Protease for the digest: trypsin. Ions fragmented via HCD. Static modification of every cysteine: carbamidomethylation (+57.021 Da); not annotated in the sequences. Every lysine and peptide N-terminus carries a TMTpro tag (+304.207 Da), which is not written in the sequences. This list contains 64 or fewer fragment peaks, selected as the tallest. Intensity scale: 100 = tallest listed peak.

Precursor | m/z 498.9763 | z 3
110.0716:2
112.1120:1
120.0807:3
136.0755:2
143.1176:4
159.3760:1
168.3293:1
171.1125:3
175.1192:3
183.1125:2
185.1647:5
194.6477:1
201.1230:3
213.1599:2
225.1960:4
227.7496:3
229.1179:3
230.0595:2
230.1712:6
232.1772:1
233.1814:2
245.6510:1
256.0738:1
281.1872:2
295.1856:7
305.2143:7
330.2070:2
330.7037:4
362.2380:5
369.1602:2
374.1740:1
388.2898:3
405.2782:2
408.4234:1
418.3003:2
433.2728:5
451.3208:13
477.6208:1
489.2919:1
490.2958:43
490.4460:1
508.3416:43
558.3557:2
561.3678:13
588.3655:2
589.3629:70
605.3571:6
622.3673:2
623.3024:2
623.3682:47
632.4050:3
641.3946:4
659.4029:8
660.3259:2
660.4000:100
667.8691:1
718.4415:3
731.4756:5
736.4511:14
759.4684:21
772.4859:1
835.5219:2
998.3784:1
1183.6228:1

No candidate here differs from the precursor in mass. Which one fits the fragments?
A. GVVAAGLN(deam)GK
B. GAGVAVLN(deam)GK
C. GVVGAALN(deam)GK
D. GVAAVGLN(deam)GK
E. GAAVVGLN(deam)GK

B

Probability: 99%
Fragment annotation: 451.3208 [y1]; 508.3416 [y2]; 623.3682 [y3]; 736.4511 [y4]; 835.5219 [y5]; 362.2380 [b1]; 433.2728 [b2]; 490.2958 [b3]; 589.3629 [b4]; 660.4000 [b5]; 759.4684 [b6]; 605.3571 [y3-18]; 718.4415 [y4-18]; 405.2782 [a2]; 561.3678 [a4]; 632.4050 [a5]; 731.4756 [a6]; 143.1176 [internal VA-28]; 171.1125 [internal VA]; 185.1647 [internal VL-28]; 201.1230 [internal LN(deam)-28]; 213.1599 [internal VL]; 229.1179 [internal LN(deam)]; 305.2143 [cleaved tag]